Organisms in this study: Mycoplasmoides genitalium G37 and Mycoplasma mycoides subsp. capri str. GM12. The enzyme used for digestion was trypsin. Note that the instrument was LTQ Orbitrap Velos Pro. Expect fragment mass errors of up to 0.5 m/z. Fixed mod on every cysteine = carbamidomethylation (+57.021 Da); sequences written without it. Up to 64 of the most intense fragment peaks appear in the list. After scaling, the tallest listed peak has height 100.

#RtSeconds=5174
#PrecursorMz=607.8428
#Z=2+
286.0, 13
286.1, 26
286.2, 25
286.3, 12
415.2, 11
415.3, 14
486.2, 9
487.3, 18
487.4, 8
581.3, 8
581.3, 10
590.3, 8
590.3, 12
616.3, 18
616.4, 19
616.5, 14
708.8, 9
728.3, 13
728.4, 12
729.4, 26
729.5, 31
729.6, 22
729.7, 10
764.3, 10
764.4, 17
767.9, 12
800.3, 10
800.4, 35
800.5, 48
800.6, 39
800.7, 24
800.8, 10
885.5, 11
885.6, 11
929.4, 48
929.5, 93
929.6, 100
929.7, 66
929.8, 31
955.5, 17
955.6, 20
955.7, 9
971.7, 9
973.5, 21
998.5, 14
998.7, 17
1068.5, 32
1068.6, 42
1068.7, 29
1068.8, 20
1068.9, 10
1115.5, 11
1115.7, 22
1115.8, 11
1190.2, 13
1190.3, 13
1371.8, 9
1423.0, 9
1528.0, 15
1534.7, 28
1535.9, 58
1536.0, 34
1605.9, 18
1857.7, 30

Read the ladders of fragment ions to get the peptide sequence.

The precursor's neutral mass is 1213.671 Da, given m/z 607.8428 and charge 2+.

y ladder, starting at 19.018 for water plus a proton, read from the C-terminus:
y(n) 487.3: +468.3 = a gap, left open
y(n) 616.4: +129.1 = E
y(n) 729.5: +113.1 = L/I
y(n) 800.5: +71.0 = A
y(n) 929.6: +129.1 = E
y(n) 1115.7: +186.1 = W
Gap between the last y ion and the whole peptide (MH+): 99.0 = V

b ladder, starting at 1.007 for a proton, read from the N-terminus:
b2 286.1: +285.1 = perhaps E + R, or V + W (order unknown)
b3 415.3: +129.2 = E
b4 486.2: +70.9 = A
b6 728.3: +242.1 = perhaps E + L/I, or K/Q + N (order unknown)
b8 955.6: +227.3 = perhaps A + R, or K/Q + V, or L/I + N (order unknown)
b9 1068.6: +113.0 = L/I
From the last b ion up to MH+ less water: 128.1 = K/Q

What the steps support is VWEALE<gap 227.3>L(K/Q); they leave the rest open. L = Leu or Ile.

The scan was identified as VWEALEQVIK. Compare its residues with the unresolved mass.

QV accounts for the 227.3 gap (calc. 227.127).
Whole peptide: calculated 1213.671 Da, measured 1213.671.

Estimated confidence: 99%
Ion assignments: y8 929.6; y7 800.5; b9 1068.6; y6 729.5; b2 286.1; y9 1115.7; b8 955.6; y5 616.4; y4 487.3; b3 415.3; b6 728.3; b5-H2O 581.3; b4 486.2